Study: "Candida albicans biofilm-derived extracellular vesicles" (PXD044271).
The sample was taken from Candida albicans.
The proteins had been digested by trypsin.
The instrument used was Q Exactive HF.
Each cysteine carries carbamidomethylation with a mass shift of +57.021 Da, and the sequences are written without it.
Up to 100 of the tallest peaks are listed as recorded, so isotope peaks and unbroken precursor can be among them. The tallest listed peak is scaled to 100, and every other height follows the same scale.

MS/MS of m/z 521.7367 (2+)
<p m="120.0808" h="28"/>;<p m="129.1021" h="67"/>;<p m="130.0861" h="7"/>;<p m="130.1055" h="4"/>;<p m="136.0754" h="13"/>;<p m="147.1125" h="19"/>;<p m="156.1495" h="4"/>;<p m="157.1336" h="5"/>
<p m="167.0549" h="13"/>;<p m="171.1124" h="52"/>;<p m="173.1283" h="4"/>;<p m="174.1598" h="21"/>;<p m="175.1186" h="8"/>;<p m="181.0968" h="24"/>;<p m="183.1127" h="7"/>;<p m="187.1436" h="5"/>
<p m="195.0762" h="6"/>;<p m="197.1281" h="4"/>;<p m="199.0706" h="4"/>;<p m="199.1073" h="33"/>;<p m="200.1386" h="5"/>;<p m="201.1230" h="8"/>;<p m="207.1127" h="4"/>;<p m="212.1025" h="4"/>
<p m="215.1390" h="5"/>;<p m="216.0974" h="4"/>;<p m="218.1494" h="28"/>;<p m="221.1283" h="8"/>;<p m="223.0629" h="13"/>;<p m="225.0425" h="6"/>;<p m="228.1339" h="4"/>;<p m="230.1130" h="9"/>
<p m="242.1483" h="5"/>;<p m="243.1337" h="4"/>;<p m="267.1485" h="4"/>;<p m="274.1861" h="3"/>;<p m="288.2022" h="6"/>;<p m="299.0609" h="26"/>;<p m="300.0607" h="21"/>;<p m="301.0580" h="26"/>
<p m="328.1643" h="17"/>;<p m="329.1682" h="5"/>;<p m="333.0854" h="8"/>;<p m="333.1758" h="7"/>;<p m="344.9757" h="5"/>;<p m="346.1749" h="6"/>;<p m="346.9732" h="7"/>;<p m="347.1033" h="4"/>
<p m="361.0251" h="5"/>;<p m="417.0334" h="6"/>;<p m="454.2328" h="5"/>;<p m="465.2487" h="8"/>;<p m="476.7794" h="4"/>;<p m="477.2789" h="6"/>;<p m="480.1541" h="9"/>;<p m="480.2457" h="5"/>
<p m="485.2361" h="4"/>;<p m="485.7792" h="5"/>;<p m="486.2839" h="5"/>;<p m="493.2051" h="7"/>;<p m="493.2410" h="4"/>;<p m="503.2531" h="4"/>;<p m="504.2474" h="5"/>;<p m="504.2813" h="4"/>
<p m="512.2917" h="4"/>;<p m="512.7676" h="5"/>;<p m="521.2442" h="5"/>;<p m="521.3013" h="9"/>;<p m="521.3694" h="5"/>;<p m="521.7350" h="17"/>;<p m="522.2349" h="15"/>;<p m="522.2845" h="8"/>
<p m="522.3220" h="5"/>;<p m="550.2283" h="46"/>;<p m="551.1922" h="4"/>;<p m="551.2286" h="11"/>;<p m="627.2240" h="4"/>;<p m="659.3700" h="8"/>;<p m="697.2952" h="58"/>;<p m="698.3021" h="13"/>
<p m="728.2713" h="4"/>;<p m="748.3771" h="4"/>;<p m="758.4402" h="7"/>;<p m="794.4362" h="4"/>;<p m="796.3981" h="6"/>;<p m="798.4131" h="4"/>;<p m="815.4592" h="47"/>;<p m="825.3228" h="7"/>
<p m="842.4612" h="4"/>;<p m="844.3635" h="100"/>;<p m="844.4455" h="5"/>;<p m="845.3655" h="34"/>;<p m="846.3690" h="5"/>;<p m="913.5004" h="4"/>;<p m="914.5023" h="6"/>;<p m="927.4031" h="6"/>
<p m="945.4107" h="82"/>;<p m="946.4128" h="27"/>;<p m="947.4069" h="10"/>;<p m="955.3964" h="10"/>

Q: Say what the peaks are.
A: 147.1125 (y1 +K), 218.1494 (y2 +A), 333.1758 (y3 +D), 493.2051 (y4 +C), 550.2283 (y5 +G), 697.2952 (y6 +F), 844.3635 (y7 +F), 945.4107 (y8 +T), 199.1073 (b2 +PT), 346.1749 (b3 +F), 493.2410 (b4 +F), 825.3228 (b7 +GCD), 129.1021 (y1-H2O), 130.0861 (y1-NH3), 200.1386 (y2-H2O), 201.1230 (y2-NH3), 927.4031 (y8-H2O), 181.0968 (b2-H2O), 328.1643 (b3-H2O), 171.1124 (a2), 465.2487 (a4), 521.7350 (p++), 333.0854 (internal GCD), 347.1033 (internal CDA), 480.1541 (internal FGCD), 120.0808 (immonium F), 130.1055 (y1-H2O isotope), 329.1682 (b3-H2O isotope), 522.2349 (p++ isotope), 551.2286 (y5 isotope), 698.3021 (y6 isotope), 845.3655 (y7 isotope), 846.3690 (y7 2nd isotope), 946.4128 (y8 isotope)

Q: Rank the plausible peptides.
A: PTFFGCDAK (almost certain, 99%)

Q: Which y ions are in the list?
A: y1, y2, y3, y4, y5, y6, y7 and y8.

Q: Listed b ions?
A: b2, b3, b4 and b7.

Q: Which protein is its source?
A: Lysophospholipase 1 (PLB1, Q9UWF6), residues 456 to 464; the same sequence is also encoded elsewhere (other genes: 2).